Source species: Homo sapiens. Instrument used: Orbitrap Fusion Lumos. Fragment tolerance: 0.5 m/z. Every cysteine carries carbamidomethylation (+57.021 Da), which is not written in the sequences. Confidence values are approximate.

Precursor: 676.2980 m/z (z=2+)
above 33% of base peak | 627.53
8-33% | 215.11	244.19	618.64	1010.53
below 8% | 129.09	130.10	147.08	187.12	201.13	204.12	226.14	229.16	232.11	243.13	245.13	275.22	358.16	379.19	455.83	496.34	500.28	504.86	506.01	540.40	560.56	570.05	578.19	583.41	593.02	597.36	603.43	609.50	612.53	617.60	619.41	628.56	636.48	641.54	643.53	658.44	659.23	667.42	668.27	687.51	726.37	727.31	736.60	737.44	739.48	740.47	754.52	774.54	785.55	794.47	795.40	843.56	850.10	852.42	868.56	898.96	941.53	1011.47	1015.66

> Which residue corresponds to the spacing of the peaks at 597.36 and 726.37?
A residue mass of 129.04, that of glutamate (E), matches the observed gap of 129.01.

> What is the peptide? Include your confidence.
DLDRPESQS[Phospho]PK
Confidence: very likely
Next best: DKNLPGGGSDPS[Phospho]K (long shot)

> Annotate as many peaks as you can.
y1: 147.08
y2: 244.19
y7: 852.42
y10 2+: 618.64
b2: 229.16
b4: 500.28
b5: 597.36
b6: 726.37
b8: 941.53
y1-H2O: 129.09
y2-H2O: 226.14
y7-H3PO4: 754.52
b9-H3PO4: 1010.53
a2: 201.13
prec-H3PO4 2+: 627.53
b9-H3PO4 isotope: 1011.47

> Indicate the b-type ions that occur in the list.
b2, b4, b5, b6 and b8.

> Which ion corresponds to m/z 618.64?
The peak at m/z 618.64 is the ion y10 2+, which here means the last 10 residues (LDRPESQSPK), charge 2+.

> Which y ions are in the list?
y1, y2, y7 and y10.